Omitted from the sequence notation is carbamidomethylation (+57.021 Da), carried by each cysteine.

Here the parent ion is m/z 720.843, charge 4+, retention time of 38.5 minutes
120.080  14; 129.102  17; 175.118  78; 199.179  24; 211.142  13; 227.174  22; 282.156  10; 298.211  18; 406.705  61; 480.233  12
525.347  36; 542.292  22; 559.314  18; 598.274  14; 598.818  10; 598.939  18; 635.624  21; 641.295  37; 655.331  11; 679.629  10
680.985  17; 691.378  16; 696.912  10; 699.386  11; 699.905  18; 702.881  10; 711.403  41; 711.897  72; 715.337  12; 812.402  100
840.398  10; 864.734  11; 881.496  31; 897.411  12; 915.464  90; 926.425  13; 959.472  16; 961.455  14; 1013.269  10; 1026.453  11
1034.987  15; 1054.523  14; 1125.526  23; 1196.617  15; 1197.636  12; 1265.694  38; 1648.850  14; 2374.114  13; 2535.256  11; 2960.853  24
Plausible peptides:
#1 KPIYEPTAENGHFGHNEFPWEQPR [strong, 90%]
Mods: none; Elemental formula: C132H182N36O38; Theoretical neutral mass: 2879.3416 Da; Intensity explained: 35%; Protein: Probable S-adenosylmethionine synthase 3 (sams-3, P50305); Residues: 356-379; Observed mass: 2879.343 Da
Ions assigned: y1 +R at 175.118; y6 at 812.402; y6++ at 406.705; y7 +F at 959.472; y7++ at 480.233; y15++ at 926.425; y17++ +AE at 1026.453; y19++ +PT at 1125.526; b16+++ at 598.274; b17++ +E at 961.455; b17+++ at 641.295; b18++ +F at 1034.987; imm. F at 120.080

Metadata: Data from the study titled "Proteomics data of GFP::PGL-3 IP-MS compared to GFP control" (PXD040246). Sample organism: Caenorhabditis elegans. Experimental condition: material: embryos; treatment: heat stress (26 °C); extract: GFP-Trap immunoprecipitation. The enzyme used for digestion was trypsin. Run on Orbitrap Exploris 480, fragmented with HCD.